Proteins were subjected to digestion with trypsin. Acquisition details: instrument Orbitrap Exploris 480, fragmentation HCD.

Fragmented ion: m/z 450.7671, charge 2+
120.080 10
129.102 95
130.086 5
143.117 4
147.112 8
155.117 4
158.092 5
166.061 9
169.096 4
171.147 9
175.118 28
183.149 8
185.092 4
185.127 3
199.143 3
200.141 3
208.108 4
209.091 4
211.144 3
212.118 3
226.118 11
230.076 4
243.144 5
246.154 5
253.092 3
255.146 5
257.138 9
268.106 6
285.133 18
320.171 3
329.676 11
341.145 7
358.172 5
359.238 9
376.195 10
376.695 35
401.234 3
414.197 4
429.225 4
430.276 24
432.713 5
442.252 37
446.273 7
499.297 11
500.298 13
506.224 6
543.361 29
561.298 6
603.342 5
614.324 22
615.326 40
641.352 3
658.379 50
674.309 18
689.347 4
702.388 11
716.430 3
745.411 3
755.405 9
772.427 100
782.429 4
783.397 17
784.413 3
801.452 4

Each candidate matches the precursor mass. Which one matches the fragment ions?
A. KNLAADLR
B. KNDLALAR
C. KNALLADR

Answer: B

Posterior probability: 0.99
Identified fragments: 175.12 = y1 | 246.15 = y2 | 359.24 = y3 | 430.28 = y4 | 543.36 = y5 | 658.38 = y6 | 772.43 = y7 | 243.14 = b2 | 358.17 = b3 | 158.09 = y1-NH3 | 641.35 = y6-NH3 | 755.41 = y7-NH3 | 226.12 = b2-NH3 | 341.15 = b3-NH3 | 442.25 = precursor-NH3++ | 185.13 = internal-LA | 230.08 = internal-ND | 414.20 = internal-NDLA